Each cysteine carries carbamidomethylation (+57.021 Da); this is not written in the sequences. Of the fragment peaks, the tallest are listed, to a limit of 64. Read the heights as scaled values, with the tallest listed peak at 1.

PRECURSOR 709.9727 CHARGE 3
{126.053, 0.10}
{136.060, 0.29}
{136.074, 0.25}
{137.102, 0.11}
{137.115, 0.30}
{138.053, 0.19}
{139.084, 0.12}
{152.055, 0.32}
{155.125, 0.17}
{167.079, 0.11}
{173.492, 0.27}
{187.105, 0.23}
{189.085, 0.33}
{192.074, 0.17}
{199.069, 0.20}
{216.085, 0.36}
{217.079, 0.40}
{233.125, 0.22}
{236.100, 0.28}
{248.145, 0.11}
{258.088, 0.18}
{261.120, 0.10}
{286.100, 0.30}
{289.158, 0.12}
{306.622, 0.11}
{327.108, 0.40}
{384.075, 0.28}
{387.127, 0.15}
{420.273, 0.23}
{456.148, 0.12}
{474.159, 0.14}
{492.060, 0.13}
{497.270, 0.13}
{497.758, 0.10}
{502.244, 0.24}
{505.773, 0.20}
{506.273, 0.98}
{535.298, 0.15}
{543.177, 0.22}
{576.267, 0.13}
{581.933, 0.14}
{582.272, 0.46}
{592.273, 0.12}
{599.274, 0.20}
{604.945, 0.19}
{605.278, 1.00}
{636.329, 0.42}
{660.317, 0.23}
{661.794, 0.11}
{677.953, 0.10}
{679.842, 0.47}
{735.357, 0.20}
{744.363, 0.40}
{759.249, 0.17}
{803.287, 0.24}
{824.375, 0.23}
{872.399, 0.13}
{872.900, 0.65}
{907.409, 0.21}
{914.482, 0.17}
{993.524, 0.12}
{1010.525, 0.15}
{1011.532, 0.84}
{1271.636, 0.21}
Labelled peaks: 155.13 (y1 +K(+8.01)), 420.27 (y3 +K(+8.01)E), 535.30 (y4 +D), 914.48 (y7 +NEK(+8.01)), 1011.53 (y8 +P), 506.27 (y8(2+)), 1271.64 (y10 +PY), 636.33 (y10(2+)), 679.84 (y11(2+) +S), 744.36 (y12(2+) +E), 824.38 (y13(2+) +C), 872.90 (y14(2+) +P), 582.27 (y14(3+)), 217.08 (b2 +SE), 384.08 (b3 +S(+79.97)), 137.12 (y1-18), 993.52 (y8-18), 497.27 (y8-18(2+)), 497.76 (y8-17(2+)), 735.36 (y12-18(2+)), 907.41 (y15-98(2+)), 199.07 (b2-18), 286.10 (b3-98), 543.18 (b5-98), 759.25 (b7-98), 189.09 (a2), 233.13 (int. PY-28), 258.09 (int. PC), 261.12 (int. PY), 387.13 (int. PCE), 474.16 (int. PCES), 592.27 (int. PNEK(+8.01)D), 136.07 (immonium Y)
Sequence: SES(+79.97)PCESPYPNEK(+8.01)DK(+8.01)EK(+8.01)
ID confidence: 98%
Chemical formula: C66[13C]18H131N16[15N]6O37PS; Precursor mass error: +1.5 ppm; Share of listed intensity explained: 59%; Taxon: Homo sapiens; Precursor neutral mass: 2126.896 Da; Order taken from the database: S1-E2, P8-Y9, N11-K13, K15-E16

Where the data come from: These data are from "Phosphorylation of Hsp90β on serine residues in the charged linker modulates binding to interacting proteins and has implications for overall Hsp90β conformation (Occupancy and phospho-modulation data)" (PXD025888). Biological source: Homo sapiens. Spectrometer: Orbitrap Fusion.